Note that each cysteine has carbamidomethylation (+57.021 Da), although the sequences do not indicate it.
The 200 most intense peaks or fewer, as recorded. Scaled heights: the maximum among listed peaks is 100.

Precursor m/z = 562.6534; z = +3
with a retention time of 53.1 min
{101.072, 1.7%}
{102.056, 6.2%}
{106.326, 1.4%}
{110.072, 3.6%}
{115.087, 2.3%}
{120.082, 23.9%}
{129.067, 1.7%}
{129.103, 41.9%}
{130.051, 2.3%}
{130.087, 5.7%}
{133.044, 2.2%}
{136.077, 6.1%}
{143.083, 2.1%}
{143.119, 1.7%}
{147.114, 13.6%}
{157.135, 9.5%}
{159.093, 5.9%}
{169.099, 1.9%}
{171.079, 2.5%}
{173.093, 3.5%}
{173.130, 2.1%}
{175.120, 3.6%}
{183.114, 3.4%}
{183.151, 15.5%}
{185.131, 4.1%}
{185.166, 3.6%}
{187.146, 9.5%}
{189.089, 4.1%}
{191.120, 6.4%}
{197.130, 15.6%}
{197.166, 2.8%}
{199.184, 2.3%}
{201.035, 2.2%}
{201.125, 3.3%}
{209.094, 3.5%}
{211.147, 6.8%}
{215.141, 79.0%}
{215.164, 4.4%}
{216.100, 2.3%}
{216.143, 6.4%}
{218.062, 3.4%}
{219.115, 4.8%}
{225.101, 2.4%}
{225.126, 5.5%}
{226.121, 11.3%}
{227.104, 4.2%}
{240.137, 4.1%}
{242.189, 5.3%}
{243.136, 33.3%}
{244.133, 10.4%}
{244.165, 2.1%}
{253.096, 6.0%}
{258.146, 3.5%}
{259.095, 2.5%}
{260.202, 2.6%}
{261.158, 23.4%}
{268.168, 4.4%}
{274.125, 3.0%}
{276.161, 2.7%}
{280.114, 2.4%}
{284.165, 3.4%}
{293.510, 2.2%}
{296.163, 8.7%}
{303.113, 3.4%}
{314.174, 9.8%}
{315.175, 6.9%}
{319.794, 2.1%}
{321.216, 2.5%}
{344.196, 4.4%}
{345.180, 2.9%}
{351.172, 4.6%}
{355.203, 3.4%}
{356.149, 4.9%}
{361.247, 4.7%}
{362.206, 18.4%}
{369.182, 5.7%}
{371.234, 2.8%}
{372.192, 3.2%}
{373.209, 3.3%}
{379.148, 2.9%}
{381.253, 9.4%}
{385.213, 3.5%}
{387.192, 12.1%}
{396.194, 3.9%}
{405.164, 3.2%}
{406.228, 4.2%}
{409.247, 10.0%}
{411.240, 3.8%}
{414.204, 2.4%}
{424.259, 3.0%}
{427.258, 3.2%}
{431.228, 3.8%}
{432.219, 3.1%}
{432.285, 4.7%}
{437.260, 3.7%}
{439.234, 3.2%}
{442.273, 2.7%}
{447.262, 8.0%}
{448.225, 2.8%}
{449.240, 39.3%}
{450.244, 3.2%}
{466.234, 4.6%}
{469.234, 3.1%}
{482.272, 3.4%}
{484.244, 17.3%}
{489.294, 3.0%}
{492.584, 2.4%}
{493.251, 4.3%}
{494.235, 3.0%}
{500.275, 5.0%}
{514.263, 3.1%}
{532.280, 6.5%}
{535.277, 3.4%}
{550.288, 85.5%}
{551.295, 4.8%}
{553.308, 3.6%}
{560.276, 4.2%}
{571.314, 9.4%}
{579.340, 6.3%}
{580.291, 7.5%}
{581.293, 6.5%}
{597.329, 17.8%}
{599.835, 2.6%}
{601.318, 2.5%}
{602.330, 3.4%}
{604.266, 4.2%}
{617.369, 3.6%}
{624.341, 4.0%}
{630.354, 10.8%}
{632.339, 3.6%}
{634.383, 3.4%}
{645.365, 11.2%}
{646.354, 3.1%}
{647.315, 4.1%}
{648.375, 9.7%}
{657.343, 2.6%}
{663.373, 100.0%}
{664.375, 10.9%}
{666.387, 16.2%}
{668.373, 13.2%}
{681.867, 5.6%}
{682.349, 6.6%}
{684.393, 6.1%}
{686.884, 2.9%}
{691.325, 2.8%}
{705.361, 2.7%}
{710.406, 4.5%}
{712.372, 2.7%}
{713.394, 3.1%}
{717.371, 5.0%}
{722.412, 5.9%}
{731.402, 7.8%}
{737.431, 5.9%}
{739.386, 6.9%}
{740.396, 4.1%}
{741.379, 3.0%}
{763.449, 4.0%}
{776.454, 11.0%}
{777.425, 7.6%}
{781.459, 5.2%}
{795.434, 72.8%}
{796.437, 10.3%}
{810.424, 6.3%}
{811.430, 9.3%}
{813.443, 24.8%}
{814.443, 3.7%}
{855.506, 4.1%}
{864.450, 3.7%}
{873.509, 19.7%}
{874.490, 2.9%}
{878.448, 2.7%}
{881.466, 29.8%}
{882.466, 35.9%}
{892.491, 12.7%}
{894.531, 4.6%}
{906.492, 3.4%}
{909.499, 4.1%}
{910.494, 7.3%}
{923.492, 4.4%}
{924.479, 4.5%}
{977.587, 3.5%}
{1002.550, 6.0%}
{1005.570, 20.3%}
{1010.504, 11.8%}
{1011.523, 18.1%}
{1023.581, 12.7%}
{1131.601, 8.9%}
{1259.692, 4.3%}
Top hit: ELALKEEPILTSTNK (confidence 0.99)
Mass error: +8.1 ppm
Precursor neutral mass: 1684.938 Da
Order not shown by the fragments: E1-L2
Peak annotations: 102.056 = a1+, 129.103 = y1-H2O+, 130.087 = y1-NH3+, 147.114 = y1+, 157.135 = internal LA-CO, 171.079 = internal TS-H2O, 173.093 = y3-NH3++, 183.151 = internal PI-CO, 185.131 = internal LA, 189.089 = internal TS, 209.094 = internal EP-H2O, 211.147 = internal PI, 215.141 = a2+, 216.100 = internal TN, 216.143 = a2+ M+1, 225.126 = y4++, 227.104 = internal EP, 240.137 = internal KE-H2O, 242.189 = internal LK, 243.136 = b2+, 244.133 = y2-NH3+, 258.146 = internal KE, 259.095 = internal EE, 261.158 = y2+, 296.163 = b3-H2O+, 314.174 = b3+, 344.196 = y3-H2O+, 345.180 = y3-NH3+, 356.149 = internal EEP, 362.206 = y3+, 369.182 = internal KEE-H2O, 371.234 = internal LKE, 387.192 = internal KEE, 409.247 = b4-H2O+, 427.258 = b4+, 431.228 = y4-H2O+, 437.260 = y8++, 442.273 = internal ALKE, 449.240 = y4+, 450.244 = y4+ M+1, 469.234 = internal EEPI, 484.244 = internal KEEP, 500.275 = internal LKEE, 532.280 = y5-H2O+, 550.288 = y5+, 551.295 = y5+ M+1, 630.354 = y11++, 645.365 = y6-H2O+, 663.373 = y6+, 664.375 = y6+ M+1, 666.387 = b6-H2O+, 684.393 = b6+, 713.394 = b13++, 722.412 = y13++, 776.454 = y7+, 795.434 = b7-H2O+, 796.437 = b7-H2O+ M+1, 813.443 = b7+, 814.443 = b7+ M+1, 855.506 = y8-H2O+, 873.509 = y8+, 892.491 = b8-H2O+, 910.494 = b8+, 1002.550 = y9+, 1005.570 = b9-H2O+, 1023.581 = b9+, 1131.601 = y10+, 1259.692 = y11+

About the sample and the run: Digestion was done with trypsin. The instrument in this experiment was Orbitrap Fusion Lumos; ions were fragmented by HCD.